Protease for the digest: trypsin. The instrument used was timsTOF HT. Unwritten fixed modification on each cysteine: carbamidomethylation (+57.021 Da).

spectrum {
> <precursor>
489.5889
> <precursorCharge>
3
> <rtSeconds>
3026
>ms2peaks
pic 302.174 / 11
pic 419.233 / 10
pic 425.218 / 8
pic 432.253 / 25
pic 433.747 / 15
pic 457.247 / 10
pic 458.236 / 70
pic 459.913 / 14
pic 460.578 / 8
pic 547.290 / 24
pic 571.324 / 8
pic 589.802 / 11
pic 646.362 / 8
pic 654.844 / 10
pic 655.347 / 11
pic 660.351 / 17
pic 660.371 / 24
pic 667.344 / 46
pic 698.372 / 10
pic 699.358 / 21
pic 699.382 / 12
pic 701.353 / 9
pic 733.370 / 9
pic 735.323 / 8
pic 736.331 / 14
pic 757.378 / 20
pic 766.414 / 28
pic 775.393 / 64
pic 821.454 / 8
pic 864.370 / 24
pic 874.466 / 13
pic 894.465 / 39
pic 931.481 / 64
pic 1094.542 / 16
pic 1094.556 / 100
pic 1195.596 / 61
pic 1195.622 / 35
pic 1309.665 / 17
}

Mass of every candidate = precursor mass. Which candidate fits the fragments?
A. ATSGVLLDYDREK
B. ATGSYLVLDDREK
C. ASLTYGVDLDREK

The answer is ASLTYGVDLDREK, option C. b and y ion matches: 3 for A, 5 for B and 10 for C.

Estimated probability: 99%
Explained peaks:
internal-SLT 302.174
y3 432.253
y8-H2O++ 457.247
y4 547.290
y11++ 654.844
y11++ 13C 655.347
y5 660.371
y12++ 698.372
y6-H2O 757.378
y6 775.393
y7 874.466
y8 931.481
y9 1094.542
y10 1195.596